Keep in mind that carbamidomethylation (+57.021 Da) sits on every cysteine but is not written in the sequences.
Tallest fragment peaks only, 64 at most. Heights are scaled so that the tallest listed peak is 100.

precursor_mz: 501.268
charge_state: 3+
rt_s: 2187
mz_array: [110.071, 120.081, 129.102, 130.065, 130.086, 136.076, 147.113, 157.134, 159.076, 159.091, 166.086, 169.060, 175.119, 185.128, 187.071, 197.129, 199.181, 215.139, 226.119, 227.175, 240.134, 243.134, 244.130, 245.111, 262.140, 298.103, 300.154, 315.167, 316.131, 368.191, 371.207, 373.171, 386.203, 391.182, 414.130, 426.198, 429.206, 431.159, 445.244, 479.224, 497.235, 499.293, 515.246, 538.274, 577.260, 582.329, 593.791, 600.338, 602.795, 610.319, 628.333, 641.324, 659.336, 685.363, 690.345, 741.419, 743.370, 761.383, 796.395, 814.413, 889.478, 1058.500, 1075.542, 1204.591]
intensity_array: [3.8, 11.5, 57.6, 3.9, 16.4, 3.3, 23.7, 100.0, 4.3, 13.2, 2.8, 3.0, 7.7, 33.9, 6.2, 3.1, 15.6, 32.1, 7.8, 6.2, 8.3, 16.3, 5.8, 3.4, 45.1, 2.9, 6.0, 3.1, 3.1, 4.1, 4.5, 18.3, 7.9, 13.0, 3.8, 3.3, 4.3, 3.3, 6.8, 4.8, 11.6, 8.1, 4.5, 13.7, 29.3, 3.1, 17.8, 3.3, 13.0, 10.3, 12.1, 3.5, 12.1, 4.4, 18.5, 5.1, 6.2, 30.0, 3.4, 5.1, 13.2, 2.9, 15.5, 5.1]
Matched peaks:
147.11 → y1
262.14 → y2
391.18 → y3
577.26 → y4
690.35 → y5
761.38 → y6
889.48 → y7
445.24 → y7++
1075.54 → y9
538.27 → y9++
1204.59 → y10
602.80 → y10++
659.34 → y11++
185.13 → b2
741.42 → b7
371.21 → b7++
129.10 → y1-H2O
130.09 → y1-NH3
244.13 → y2-H2O
245.11 → y2-NH3
373.17 → y3-H2O
743.37 → y6-H2O
593.79 → y10-H2O++
157.13 → a2
159.08 → int. EG-CO
169.06 → int. EG-H2O
187.07 → int. EG
199.18 → int. LL-CO
215.14 → int. LE-CO
227.18 → int. LL
243.13 → int. LE
300.15 → int. LEG
315.17 → int. GEK
316.13 → int. WE
386.20 → int. GEKA
431.16 → int. WED
159.09 → immonium W
Proposed sequence: ALLEGEKALWEDK
Est. probability: 0.99
Chemical formula: C68H108N16O22
Calculated mass: 1500.7824 Da
Bond coverage: 10 of 12
Residues whose order the peaks leave open: A1-L2, G5-E6

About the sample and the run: Conditions of this sample: run type: standard. Tandem mass spectra were obtained by HCD. Sample: chemically synthesised peptides.